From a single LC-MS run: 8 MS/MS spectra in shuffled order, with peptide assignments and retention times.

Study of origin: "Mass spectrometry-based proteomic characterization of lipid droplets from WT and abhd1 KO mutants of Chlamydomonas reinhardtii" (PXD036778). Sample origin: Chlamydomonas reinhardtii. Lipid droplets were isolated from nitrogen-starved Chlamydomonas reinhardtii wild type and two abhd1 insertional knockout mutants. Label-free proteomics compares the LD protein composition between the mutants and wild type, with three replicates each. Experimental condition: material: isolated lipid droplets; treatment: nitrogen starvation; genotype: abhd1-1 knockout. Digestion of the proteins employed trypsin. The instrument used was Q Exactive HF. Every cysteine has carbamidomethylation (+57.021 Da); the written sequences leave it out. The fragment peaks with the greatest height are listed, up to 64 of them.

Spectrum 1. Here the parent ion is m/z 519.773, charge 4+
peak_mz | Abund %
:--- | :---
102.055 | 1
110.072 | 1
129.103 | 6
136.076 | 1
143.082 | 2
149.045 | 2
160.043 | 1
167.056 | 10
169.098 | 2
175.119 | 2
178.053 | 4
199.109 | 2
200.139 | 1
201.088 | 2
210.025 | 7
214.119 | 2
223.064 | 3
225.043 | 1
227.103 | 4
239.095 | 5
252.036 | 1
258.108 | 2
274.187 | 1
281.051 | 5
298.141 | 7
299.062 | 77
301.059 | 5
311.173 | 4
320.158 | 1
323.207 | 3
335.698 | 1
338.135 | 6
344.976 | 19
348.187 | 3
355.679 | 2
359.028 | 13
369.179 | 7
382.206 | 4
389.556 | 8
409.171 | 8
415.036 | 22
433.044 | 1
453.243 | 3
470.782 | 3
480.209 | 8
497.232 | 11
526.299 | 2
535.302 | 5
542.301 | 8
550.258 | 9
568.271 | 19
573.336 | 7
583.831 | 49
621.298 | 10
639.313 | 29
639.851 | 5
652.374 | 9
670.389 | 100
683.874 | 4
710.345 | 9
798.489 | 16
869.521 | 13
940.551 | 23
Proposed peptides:
- QEPAAAAAAEPEAAKPPKGSGK (0.99)
Ions assigned: 102.055: Imm-E, 129.103: y1-H2O+, 143.082: int AA, 169.098: int PA, 199.109: int EP-CO, 200.139: int AK, 201.088: int AE, 214.119: int AAA, 227.103: int EP, 258.108: b2+, 298.141: int EPA, 311.173: int PAAA, 323.207: int KPP, 335.698: y7++, 338.135: b3-NH3+, 348.187: y4+, 369.179: int EPAA, 382.206: int PAAAA, 389.556: y12+++, 409.171: b4-NH3+, 453.243: int PAAAAA, 470.782: y10++, 480.209: b5-NH3+, 497.232: b5+, 526.299: y11-H2O++, 535.302: y11++, 550.258: b6-H2O+, 568.271: b6+, 573.336: y6+, 583.831: y12++, 621.298: b7-H2O+, 639.313: b7+, 652.374: y7-H2O+, 670.389: y7+, 683.874: y14++, 710.345: b8+, 798.489: y8+, 869.521: y9+, 940.551: y10+
Recorded at 26.7 min

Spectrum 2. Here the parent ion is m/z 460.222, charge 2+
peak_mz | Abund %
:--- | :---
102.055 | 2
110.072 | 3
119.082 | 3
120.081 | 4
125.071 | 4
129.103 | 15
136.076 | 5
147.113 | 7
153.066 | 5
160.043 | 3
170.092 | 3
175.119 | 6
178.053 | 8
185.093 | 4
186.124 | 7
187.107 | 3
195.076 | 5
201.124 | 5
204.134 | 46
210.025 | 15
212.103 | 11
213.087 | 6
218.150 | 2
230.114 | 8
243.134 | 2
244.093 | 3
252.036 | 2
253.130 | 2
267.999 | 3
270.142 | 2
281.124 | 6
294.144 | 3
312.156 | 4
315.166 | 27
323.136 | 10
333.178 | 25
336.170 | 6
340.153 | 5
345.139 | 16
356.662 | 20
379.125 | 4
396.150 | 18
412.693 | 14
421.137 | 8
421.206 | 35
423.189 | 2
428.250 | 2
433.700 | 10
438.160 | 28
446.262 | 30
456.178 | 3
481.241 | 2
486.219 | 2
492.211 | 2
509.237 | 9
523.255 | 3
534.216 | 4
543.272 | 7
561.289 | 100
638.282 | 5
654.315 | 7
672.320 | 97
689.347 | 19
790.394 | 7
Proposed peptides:
- (ac)-STQDLEGK (0.99)
Ions assigned: 102.055: a1+, 129.103: y1-H2O+, 147.113: y1+, 186.124: y2-H2O+, 187.107: y2-NH3+, 204.134: y2+, 212.103: int TQ-H2O, 213.087: b2-H2O+, 230.114: int TQ, 243.134: int LE, 244.093: int QD, 315.166: y3-H2O+, 333.178: y3+, 336.170: y6-H2O++, 345.139: int TQD, 428.250: y4-H2O+, 446.262: y4+, 456.178: b4-H2O+, 486.219: int QDLE, 561.289: y5+, 672.320: y6-NH3+, 689.347: y6+, 790.394: y7+
Recorded at 30.4 min

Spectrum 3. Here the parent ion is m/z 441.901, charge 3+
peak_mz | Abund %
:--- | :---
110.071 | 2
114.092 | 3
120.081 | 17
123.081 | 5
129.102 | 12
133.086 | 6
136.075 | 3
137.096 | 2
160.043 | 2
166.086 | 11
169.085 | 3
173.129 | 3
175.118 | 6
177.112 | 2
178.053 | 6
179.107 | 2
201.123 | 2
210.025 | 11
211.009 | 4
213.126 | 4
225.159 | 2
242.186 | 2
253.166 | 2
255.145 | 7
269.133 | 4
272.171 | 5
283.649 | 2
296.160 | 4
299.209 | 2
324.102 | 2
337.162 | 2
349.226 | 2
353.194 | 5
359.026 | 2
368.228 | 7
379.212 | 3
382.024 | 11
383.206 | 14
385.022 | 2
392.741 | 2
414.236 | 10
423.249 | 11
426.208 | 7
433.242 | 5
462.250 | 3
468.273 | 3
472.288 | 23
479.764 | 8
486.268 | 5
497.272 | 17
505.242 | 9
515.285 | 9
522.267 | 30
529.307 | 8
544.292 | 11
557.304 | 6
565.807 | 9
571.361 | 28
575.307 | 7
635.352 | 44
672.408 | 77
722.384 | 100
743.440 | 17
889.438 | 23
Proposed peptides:
- KLGDTSSLREAF (0.99)
Ions assigned: 120.081: Imm-F, 166.086: y1+, 173.129: int SL-CO, 201.123: int SL, 225.159: b2-NH3+, 242.186: b2+, 299.209: b3+, 414.236: b4+, 479.764: b9++, 486.268: int SLRE, 497.272: b5-H2O+, 505.242: y4-NH3+, 515.285: b5+, 522.267: y4+, 544.292: b10++, 635.352: y5+, 722.384: y6+
Recorded at 67.5 min

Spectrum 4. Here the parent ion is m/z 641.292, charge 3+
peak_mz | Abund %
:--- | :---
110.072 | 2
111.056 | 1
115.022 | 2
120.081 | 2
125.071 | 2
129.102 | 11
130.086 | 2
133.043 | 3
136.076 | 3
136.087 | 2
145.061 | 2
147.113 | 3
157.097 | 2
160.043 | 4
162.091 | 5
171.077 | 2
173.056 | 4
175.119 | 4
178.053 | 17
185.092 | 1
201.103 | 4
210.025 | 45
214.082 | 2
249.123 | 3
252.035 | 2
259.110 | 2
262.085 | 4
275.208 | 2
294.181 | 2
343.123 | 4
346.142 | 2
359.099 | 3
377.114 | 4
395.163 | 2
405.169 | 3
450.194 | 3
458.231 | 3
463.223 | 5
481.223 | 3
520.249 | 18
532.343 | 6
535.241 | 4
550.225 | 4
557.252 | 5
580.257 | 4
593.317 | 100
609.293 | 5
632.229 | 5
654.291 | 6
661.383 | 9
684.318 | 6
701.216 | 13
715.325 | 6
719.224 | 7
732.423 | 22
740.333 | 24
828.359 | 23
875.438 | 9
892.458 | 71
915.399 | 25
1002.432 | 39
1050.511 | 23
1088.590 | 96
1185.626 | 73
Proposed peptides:
- DGSTCESPPVCAEGSLKK (0.99)
Ions assigned: 129.102: y1-H2O+, 130.086: y1-NH3+, 133.043: Imm-C(cam), 145.061: a2+, 147.113: y1+, 157.097: int SP-CO, 173.056: b2+, 185.092: int SP, 262.085: int TC, 275.208: y2+, 294.181: int PPV, 343.123: b4-H2O+, 359.099: int CES-H2O, 377.114: int CES, 532.343: y5+, 593.317: y11++, 654.291: int PPVCAE, 661.383: y6+, 719.224: b7-H2O+, 732.423: y7+, 875.438: y8-NH3+, 892.458: y8+, 1185.626: y11+
Recorded at 36.3 min

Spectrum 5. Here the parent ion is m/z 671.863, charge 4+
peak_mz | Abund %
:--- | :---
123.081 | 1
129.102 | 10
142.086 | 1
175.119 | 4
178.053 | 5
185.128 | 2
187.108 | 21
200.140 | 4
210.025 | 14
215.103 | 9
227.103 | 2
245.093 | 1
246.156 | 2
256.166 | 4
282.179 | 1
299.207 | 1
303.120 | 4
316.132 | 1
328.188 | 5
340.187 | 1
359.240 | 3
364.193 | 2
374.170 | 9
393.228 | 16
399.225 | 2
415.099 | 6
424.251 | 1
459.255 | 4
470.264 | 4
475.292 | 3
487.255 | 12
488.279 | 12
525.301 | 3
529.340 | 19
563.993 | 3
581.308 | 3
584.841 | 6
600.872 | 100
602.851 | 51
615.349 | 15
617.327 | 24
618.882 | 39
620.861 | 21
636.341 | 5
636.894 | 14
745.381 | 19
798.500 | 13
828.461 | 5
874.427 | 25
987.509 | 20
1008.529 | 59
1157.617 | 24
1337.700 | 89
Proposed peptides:
- DVLAAAKPEFLKPM(ox)AVLEQEEIAR (0.99)
Ions assigned: 175.119: y1+, 187.108: a2+, 215.103: b2+, 246.156: y2+, 256.166: int LAA, 316.132: int PM(ox)A, 328.188: b3+, 359.240: y3+, 364.193: y6-H2O++, 374.170: int PEF, 399.225: b4+, 470.264: b5+, 487.255: int PEFL, 488.279: y4+, 615.349: int PEFLK, 617.327: y5+, 745.381: y6+, 874.427: y7+, 987.509: y8+, 1008.529: y17++, 1157.617: y10+, 1337.700: y12-CH4SO+
Recorded at 115.2 min

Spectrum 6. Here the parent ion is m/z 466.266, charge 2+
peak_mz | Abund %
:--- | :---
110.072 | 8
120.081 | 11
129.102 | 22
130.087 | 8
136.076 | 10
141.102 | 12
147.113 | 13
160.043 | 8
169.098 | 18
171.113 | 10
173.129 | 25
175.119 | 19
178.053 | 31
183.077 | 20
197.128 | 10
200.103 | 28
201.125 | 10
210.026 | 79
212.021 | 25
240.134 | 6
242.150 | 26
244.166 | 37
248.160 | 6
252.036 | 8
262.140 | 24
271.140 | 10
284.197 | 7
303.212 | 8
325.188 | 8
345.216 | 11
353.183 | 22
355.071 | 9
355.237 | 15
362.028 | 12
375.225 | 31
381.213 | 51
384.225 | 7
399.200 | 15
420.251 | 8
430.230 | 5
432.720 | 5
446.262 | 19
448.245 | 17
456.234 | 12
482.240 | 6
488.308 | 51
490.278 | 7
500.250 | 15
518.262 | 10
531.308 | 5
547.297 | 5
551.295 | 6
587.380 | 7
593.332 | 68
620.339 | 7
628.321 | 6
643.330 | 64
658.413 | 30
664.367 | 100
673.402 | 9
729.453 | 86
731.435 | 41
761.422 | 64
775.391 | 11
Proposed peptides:
- VAPAFTTPK (0.99)
Ions assigned: 120.081: Imm-F, 129.102: y1-H2O+, 130.087: y1-NH3+, 147.113: y1+, 171.113: b2+, 240.134: int APA, 244.166: y2+, 345.216: y3+, 381.213: y7++, 446.262: y4+, 518.262: int PAFTT, 593.332: y5+, 664.367: y6+, 761.422: y7+
Apparently also in the isolation window: AQAAVLLDK [z=2] - 200.103: b2+, 262.140: y2+, 271.140: b3+, 375.225: y3+, 488.308: y4+, 587.380: y5+, 658.413: y6+, 729.453: y7+
Recorded at 40.9 min

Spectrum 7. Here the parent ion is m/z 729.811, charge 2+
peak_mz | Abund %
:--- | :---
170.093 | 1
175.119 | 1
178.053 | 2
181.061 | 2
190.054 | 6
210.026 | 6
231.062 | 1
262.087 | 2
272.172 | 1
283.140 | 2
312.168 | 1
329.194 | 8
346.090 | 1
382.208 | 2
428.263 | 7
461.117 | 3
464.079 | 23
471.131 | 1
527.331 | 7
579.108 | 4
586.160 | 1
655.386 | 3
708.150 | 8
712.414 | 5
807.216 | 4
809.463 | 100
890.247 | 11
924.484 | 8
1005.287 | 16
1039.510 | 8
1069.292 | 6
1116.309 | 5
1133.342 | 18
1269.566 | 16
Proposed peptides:
- (ac)-M(ox)DDDDPGQVVGPR (0.99)
Ions assigned: 175.119: y1+, 190.054: b1+, 231.062: int DD, 272.172: y2+, 283.140: int PGQ, 312.168: y3-NH3+, 329.194: y3+, 346.090: int DDD, 382.208: int PGQV, 428.263: y4+, 461.117: int DDDD, 527.331: y5+, 586.160: b5-CH4SO+, 655.386: y6+, 712.414: y7+, 809.463: y8+, 924.484: y9+, 1039.510: y10+, 1269.566: y12+
Recorded at 47.0 min

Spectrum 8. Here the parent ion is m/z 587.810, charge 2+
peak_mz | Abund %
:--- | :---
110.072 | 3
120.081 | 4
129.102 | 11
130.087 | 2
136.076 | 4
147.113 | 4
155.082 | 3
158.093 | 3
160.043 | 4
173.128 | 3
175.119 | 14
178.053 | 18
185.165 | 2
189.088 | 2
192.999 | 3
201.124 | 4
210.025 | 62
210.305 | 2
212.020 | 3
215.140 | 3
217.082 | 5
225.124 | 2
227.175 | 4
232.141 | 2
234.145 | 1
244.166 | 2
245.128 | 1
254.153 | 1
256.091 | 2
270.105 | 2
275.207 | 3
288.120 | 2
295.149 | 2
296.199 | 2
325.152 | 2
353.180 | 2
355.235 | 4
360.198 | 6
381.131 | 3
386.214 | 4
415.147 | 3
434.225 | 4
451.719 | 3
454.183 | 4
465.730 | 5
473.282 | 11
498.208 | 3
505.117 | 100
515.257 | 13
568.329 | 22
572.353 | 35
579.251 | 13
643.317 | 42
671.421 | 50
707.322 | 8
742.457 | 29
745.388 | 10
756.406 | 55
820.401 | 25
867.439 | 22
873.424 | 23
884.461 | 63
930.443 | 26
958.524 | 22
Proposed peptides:
- DTDTAVVLQGR (0.90)
Ions assigned: 158.093: y1-NH3+, 175.119: y1+, 189.088: a2+, 217.082: b2+, 232.141: y2+, 288.120: int DTA, 360.198: y3+, 415.147: b4-H2O+, 473.282: y4+, 572.353: y5+, 671.421: y6+, 742.457: y7+, 958.524: y9+
Recorded at 44.9 min